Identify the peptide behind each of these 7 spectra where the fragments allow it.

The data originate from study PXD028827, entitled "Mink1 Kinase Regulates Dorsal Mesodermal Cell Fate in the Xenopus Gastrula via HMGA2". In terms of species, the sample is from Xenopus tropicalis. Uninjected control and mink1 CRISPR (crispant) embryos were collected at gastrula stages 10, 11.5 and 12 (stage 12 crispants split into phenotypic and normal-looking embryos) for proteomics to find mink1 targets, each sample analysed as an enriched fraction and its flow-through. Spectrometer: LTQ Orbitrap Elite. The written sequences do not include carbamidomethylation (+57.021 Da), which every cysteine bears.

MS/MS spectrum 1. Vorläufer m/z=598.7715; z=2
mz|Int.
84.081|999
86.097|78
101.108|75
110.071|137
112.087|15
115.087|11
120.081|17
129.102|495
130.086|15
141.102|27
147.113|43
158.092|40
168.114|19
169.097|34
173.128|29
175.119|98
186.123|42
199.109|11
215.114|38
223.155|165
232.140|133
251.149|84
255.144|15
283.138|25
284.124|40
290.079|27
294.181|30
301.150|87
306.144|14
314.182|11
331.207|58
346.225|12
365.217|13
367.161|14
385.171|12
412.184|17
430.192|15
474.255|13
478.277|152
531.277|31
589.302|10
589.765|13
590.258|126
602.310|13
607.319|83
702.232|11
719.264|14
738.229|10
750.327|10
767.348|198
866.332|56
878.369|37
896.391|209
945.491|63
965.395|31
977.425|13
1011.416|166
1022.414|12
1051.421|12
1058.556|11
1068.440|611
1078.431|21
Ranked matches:
  KGDECEFVGR, very high, 99%
Calculated monoisotopic mass: 1195.5292 Da
Order not fixed by the main ion series: none
Fragment ions: 84.081 [imm. K-NH3], 101.108 [a(1)], 112.087 [imm. R-NH3], 120.081 [imm. F], 158.092 [y(1)-NH3], 168.114 [b(2)-H2O], 169.097 [b(2)-NH3], 175.119 [y(1)], 186.123 [b(2)], 215.114 [y(2)-NH3], 232.140 [y(2)], 283.138 [b(3)-H2O], 284.124 [b(3)-NH3], 290.079 [internal-EC], 301.150 [b(3)], 314.182 [y(3)-NH3], 331.207 [y(3)], 412.184 [b(4)-H2O], 430.192 [b(4)], 478.277 [y(4)], 589.302 [y(5)-H2O], 589.765 [parent-H2O(2+)], 590.258 [parent-NH3(2+)], 607.319 [y(5)], 702.232 [b(6)-NH3], 719.264 [b(6)], 750.327 [y(6)-NH3], 767.348 [y(6)], 866.332 [b(7)], 896.391 [y(7)], 965.395 [b(8)], 1011.416 [y(8)], 1022.414 [b(9)], 1051.421 [y(9)-NH3], 1068.440 [y(9)]

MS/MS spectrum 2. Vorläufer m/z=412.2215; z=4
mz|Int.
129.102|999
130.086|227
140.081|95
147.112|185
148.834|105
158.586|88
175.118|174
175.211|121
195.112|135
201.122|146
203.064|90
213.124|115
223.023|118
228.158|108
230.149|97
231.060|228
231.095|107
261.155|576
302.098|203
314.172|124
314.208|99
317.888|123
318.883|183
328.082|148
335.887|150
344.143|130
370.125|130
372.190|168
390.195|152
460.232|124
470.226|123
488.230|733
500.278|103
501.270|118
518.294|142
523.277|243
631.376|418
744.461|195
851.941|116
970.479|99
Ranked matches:
  KTEEIAN(+0.98)DIIKENK, very high, 99%
Calculated monoisotopic mass: 1644.8570 Da
Order not fixed by the main ion series: K1-T2, A6-D8
Fragment ions: 129.102 [y(1)-H2O], 130.086 [y(1)-NH3], 147.112 [y(1)], 203.064 [internal-N(+0.98)D-CO], 213.124 [b(2)-NH3], 230.149 [b(2)], 231.060 [internal-N(+0.98)D], 231.095 [internal-TE], 261.155 [y(2)], 302.098 [internal-AN(+0.98)D], 314.172 [internal-EIA], 344.143 [internal-N(+0.98)DI], 372.190 [y(3)-H2O], 390.195 [y(3)], 460.232 [a(4)], 470.226 [b(4)-H2O], 488.230 [b(4)], 500.278 [y(4)-H2O], 501.270 [y(4)-NH3], 518.294 [y(4)], 523.277 [y(9)(2+)], 631.376 [y(5)], 744.461 [y(6)]

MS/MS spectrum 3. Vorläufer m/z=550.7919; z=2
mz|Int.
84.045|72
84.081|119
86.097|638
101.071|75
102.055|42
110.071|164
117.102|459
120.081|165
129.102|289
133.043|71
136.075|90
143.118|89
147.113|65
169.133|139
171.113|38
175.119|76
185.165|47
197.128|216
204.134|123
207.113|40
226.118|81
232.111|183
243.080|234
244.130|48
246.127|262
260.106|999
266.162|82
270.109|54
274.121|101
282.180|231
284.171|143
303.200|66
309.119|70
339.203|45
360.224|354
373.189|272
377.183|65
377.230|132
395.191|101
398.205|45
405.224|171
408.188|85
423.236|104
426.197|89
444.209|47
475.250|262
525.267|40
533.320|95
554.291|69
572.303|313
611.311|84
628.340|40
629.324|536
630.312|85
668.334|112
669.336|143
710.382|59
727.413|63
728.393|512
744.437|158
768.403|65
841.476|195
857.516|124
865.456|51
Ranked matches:
  VCIVGPN(+0.98)GVGK, very high, 99%
Calculated monoisotopic mass: 1099.5696 Da
Order not fixed by the main ion series: V1-C2
Fragment ions: 84.081 [imm. K-NH3], 86.097 [imm. L/I], 129.102 [y(1)-H2O], 133.043 [imm. C(cam)], 147.113 [y(1)], 204.134 [y(2)], 232.111 [a(2)], 246.127 [internal-CI-CO], 260.106 [b(2)], 270.109 [internal-GPN(+0.98)], 274.121 [internal-CI], 303.200 [y(3)], 360.224 [y(4)], 373.189 [b(3)], 426.197 [internal-PN(+0.98)GVG], 475.250 [y(5)], 572.303 [y(6)], 629.324 [y(7)], 728.393 [y(8)], 841.476 [y(9)]

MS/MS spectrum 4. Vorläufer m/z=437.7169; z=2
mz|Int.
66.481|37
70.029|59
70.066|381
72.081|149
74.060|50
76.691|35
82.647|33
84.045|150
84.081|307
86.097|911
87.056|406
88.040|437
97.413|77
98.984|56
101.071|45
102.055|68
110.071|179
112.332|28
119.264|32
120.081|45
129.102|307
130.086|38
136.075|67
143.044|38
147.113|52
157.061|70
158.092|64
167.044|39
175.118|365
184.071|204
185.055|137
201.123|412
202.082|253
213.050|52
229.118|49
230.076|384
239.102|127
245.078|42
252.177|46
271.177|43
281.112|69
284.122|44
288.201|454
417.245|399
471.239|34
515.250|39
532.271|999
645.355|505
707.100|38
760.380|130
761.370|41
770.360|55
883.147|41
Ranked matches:
  NDLDQ(+0.98)IR, very high, 99%
Calculated monoisotopic mass: 873.4192 Da
Order not fixed by the main ion series: none
Fragment ions: 86.097 [imm. L/I], 87.056 [a(1)], 88.040 [imm. D], 158.092 [y(1)-NH3], 175.118 [y(1)], 201.123 [internal-DL-CO], 202.082 [a(2)], 213.050 [b(2)-NH3], 229.118 [internal-DL], 230.076 [b(2)], 245.078 [internal-DQ(+0.98)], 271.177 [y(2)-NH3], 288.201 [y(2)], 417.245 [y(3)], 471.239 [internal-LDQ(+0.98)I], 515.250 [y(4)-NH3], 532.271 [y(4)], 645.355 [y(5)], 760.380 [y(6)]

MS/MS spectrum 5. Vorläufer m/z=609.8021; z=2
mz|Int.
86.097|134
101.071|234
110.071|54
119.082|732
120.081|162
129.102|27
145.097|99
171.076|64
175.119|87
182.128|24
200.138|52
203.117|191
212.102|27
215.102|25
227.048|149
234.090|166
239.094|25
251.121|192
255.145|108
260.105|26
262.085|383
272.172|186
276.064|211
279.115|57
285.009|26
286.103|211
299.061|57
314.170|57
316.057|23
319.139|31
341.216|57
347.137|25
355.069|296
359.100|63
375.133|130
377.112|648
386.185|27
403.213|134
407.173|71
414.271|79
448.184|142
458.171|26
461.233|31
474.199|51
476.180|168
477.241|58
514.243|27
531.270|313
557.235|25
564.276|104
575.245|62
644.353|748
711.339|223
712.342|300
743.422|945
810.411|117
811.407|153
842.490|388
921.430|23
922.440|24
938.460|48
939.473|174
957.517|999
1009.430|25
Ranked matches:
  TCDVVIQMPR, very high, 99%
Calculated monoisotopic mass: 1217.5897 Da
Order not fixed by the main ion series: T1-C2
Fragment ions: 86.097 [imm. L/I], 101.071 [imm. Q], 175.119 [y(1)], 215.102 [internal-DV], 234.090 [a(2)], 255.145 [y(2)-NH3], 260.105 [internal-QM], 262.085 [b(2)], 272.172 [y(2)], 276.064 [internal-CD], 314.170 [y(5)-NH3(2+)], 341.216 [internal-VIQ], 359.100 [b(3)-H2O], 375.133 [internal-CDV], 377.112 [b(3)], 386.185 [y(3)-NH3], 403.213 [y(3)], 448.184 [a(4)], 458.171 [b(4)-H2O], 474.199 [internal-CDVV], 476.180 [b(4)], 514.243 [y(4)-NH3], 531.270 [y(4)], 557.235 [b(5)-H2O], 575.245 [b(5)], 644.353 [y(5)], 743.422 [y(6)], 842.490 [y(7)], 957.517 [y(8)]

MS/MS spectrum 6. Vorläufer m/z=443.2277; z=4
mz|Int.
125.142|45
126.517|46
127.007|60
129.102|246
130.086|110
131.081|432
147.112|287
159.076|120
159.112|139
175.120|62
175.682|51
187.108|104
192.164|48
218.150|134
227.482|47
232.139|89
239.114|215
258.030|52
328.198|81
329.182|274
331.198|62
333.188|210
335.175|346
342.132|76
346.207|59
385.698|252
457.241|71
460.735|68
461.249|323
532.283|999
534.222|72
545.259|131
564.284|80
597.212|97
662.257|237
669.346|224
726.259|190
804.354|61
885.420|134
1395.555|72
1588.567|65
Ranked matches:
  VSQQ(+0.98)AKNKDTHAQTGR, low, 50%
  VSQ(+0.98)QAKNKDTHAQTGR, low, 45%
  VSQQAKN(+0.98)KDTHAQTGR, very low, 5%
Positional isomers that this scan does not fully resolve.
Fragment ions (first sequence): 131.081 [internal-TG-CO], 159.076 [internal-TG], 159.112 [a(2)], 175.120 [y(1)], 187.108 [b(2)], 232.139 [y(2)], 239.114 [internal-TH], 329.182 [internal-Q(+0.98)AK], 333.188 [y(3)], 335.175 [y(6)(2+)], 385.698 [y(7)(2+)], 457.241 [internal-QQ(+0.98)AK], 461.249 [y(4)], 532.283 [y(5)], 564.284 [y(10)(2+)], 669.346 [y(6)], 885.420 [y(8)]

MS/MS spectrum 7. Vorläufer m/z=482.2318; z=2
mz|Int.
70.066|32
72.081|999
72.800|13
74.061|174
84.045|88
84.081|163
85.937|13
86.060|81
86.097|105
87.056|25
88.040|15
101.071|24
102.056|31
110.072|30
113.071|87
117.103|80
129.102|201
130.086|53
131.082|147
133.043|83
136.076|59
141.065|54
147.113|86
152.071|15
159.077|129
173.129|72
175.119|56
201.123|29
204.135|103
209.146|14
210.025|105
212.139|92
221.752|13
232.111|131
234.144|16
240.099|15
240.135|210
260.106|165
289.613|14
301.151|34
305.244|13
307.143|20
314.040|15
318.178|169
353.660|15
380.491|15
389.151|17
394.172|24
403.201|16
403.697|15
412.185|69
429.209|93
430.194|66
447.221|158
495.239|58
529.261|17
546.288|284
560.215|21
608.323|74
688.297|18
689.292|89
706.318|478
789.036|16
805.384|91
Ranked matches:
  GTVCVENGK, very high, 99%
Calculated monoisotopic mass: 962.4491 Da
Order not fixed by the main ion series: G1-T2
Fragment ions: 72.081 [imm. V], 74.061 [imm. T], 84.045 [imm. E-H2O], 84.081 [imm. K-NH3], 87.056 [imm. N], 102.056 [imm. E], 129.102 [y(1)-H2O], 130.086 [y(1)-NH3], 131.082 [a(2)], 133.043 [imm. C(cam)], 141.065 [b(2)-H2O], 147.113 [y(1)], 159.077 [b(2)], 173.129 [internal-TV-CO], 201.123 [internal-TV], 204.135 [y(2)], 232.111 [internal-VC-CO], 240.135 [b(3)-H2O], 260.106 [internal-VC], 301.151 [y(3)-NH3], 318.178 [y(3)], 353.660 [y(6)(2+)], 389.151 [internal-CVE], 403.201 [y(7)(2+)], 403.697 [y(7)(2+) 13C], 429.209 [y(4)-H2O], 430.194 [y(4)-NH3], 447.221 [y(4)], 529.261 [y(5)-NH3], 546.288 [y(5)], 689.292 [y(6)-NH3], 706.318 [y(6)], 805.384 [y(7)]